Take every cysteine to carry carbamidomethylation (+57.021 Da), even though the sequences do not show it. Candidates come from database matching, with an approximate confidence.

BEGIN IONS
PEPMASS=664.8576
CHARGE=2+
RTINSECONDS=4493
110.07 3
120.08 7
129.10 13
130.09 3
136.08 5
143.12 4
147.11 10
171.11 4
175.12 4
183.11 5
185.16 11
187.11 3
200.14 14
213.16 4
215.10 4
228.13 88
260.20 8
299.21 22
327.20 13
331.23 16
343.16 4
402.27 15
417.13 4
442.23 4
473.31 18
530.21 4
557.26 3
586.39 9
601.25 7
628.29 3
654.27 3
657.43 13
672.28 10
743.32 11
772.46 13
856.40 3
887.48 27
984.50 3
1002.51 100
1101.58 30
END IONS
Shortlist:
#1 GGLVDDDALAAALK	0.99
PTMs: none; Calculated monoisotopic mass: 1327.6983 Da; Precursor mass error: +1.7 ppm; Matched intensity: 92%; Backbone bonds with an ion: 11 of 13; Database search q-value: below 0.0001; Observed mass: 1327.701 Da; Stretches of unproven order: G1-L3
Labelled peaks:
  129.10 y1-H2O
  130.09 y1-NH3
  143.12 internal GL-CO
  147.11 y1
  171.11 internal GL
  185.16 internal LV-CO
  187.11 internal VD-CO
  200.14 a3
  213.16 internal LV
  215.10 internal VD
  228.13 b3
  260.20 y2
  299.21 a4
  327.20 b4
  331.23 y3
  402.27 y4
  417.13 internal DDDA
  442.23 b5
  473.31 y5
  557.26 b6
  586.39 y6
  654.27 b7-H2O
  657.43 y7
  672.28 b7
  743.32 b8
  772.46 y8
  856.40 b9
  887.48 y9
  984.50 y10-H2O
  1002.51 y10
  1101.58 y11

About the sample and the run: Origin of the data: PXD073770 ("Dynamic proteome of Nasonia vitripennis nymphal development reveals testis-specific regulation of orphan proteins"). Sample species: Nasonia vitripennis. The protease here was trypsin. The data come from Q Exactive HF.